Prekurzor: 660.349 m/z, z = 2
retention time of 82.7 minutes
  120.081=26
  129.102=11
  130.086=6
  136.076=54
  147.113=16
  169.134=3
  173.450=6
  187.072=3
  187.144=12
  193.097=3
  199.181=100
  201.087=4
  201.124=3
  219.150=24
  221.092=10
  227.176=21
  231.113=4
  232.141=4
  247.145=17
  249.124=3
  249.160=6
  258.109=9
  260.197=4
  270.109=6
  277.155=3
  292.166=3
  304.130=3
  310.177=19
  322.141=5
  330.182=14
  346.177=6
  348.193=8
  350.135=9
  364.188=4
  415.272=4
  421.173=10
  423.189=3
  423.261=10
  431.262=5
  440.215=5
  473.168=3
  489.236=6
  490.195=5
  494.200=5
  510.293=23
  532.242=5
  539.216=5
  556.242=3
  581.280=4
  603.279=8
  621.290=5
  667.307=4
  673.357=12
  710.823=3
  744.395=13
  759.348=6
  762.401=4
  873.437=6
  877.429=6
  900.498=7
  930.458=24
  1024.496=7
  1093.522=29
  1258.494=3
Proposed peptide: LIYGEAYSLYK
Confidence: high
Modifications: none
Chemical formula: C64H94N12O18
Share of listed intensity explained: 63%
Backbone bonds with an ion: 9 of 10
Taxon: Fusobacterium nucleatum
Assigned peaks: y1 at 147.113, y2 at 310.177, y3 at 423.261, y4 at 510.293, y5 at 673.357, y6 at 744.395, y7 at 873.437, y8 at 930.458, y9 at 1093.522, b2 at 227.176, y1-H2O at 129.102, y1-NH3 at 130.086, y2-H2O at 292.166, y6-NH3^2 at 364.188, a2 at 199.181, int(GE) at 187.072, int(YG-CO) at 193.097, int(EA) at 201.087, int(SL) at 201.124, int(YG) at 221.092, int(IY-CO) at 249.160, int(GEA) at 258.109, int(IY) at 277.155, int(AYS-H2O) at 304.130, int(AYS) at 322.141, int(YGE) at 350.135, int(YGEA) at 421.173, immonium Y at 136.076

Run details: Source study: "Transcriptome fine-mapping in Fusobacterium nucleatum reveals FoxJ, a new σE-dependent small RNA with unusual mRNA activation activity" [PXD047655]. Sampled organism(s): Fusobacterium nucleatum subsp. nucleatum ATCC 23726. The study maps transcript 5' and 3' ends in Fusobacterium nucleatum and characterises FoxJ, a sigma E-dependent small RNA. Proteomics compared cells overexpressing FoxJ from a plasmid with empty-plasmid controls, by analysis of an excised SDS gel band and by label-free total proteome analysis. Conditions of this sample: strain: ATCC 23726; material: cells; genome: NZ_CP028109.1. Enzyme: trypsin. Run on Orbitrap Fusion, fragmented with HCD.